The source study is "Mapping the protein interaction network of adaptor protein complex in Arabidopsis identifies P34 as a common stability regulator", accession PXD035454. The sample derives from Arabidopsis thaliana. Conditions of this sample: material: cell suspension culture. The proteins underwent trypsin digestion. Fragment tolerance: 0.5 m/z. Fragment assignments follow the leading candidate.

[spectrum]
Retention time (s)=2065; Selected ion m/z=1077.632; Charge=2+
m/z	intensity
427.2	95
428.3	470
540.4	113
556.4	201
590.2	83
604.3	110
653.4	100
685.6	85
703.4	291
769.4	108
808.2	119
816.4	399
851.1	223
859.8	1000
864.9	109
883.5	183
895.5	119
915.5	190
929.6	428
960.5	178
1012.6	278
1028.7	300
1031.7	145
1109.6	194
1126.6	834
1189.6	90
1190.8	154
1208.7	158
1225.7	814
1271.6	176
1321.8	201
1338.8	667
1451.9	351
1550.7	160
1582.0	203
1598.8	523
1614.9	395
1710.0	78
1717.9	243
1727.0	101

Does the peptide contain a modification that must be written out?
No modification to report.

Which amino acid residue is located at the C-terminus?
Lysine, i.e. K.

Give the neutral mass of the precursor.
From (m/z − 1.00728) × 2 we get 2153.249 Da.

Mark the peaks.
m/z 428.3: y4
m/z 556.4: y5 +K
m/z 769.4: y7 +NV
m/z 883.5: y8 +N
m/z 1012.6: y9 +E
m/z 1126.6: y10 +N
m/z 1225.7: y11 +V
m/z 1338.8: y12 +L
m/z 1451.9: y13 +L
m/z 1614.9: y14 +Y
m/z 808.2: y14++
m/z 427.2: b4
m/z 540.4: b5 +I
m/z 703.4: b6 +Y
m/z 816.4: b7 +L
m/z 929.6: b8 +L
m/z 1028.7: b9 +V
m/z 1271.6: b11 +NE
m/z 1598.8: b14 +NNV
m/z 1727.0: b15 +K
m/z 1109.6: y10-NH3
m/z 1208.7: y11-NH3
m/z 604.3: y11-H2O++
m/z 1321.8: y12-NH3

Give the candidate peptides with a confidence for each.
1. ALELIYLLVNENNVKPLAK (prob. 0.99)

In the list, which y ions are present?
y4, y5, y7, y8, y9, y10, y11, y12, y13 and y14.